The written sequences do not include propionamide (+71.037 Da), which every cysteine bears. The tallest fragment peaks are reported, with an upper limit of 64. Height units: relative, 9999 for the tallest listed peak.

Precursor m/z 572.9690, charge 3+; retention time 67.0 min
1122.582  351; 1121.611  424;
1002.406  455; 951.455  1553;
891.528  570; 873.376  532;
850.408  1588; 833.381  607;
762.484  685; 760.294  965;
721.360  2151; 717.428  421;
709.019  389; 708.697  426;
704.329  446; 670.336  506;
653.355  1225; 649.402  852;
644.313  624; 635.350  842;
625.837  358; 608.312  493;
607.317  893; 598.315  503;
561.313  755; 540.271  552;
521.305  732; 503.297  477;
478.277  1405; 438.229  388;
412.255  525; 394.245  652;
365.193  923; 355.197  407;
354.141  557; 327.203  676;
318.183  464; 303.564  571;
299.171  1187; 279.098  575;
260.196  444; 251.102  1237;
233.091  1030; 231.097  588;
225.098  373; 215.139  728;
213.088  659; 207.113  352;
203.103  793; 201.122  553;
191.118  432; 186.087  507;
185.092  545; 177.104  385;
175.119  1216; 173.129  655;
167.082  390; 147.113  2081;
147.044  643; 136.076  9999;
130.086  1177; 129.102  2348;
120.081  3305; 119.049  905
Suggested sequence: QGIIPSGLTENELW(kyn)R - 90%
Modified residues: oxidation to kynurenine on W14 | Formula: C75H121N21O25 | Precursor mass error: +0.5 ppm | Explained intensity: 28% | Bonds covered: 11 of 14 | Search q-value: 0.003 | Species: Bos taurus | Measured neutral mass: 1715.885 Da | Order not fixed by the main ion series: Q1-G2, P5-G7
Fragment assignments:
mz,ion
175.119,y_1
365.193,y_2
478.277,y_3
607.317,y_4
721.360,y_5
850.408,y_6
951.455,y_7
186.087,b_2
299.171,b_3
412.255,b_4
653.355,b_7
704.329,y_5-NH3
833.381,y_6-NH3
644.313,y_11-H2O++
394.245,b_4-H2O
635.350,b_7-H2O
355.197,internal-IPSG

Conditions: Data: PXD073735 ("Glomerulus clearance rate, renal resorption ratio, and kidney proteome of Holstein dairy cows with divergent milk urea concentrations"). Sample origin: Bos taurus. Conditions of this sample: strain: German Holstein; material: kidney cortex and medulla; medium: total mixed ration, 15% crude protein. Digestion: trypsin. The measurements were made on Q Exactive HF.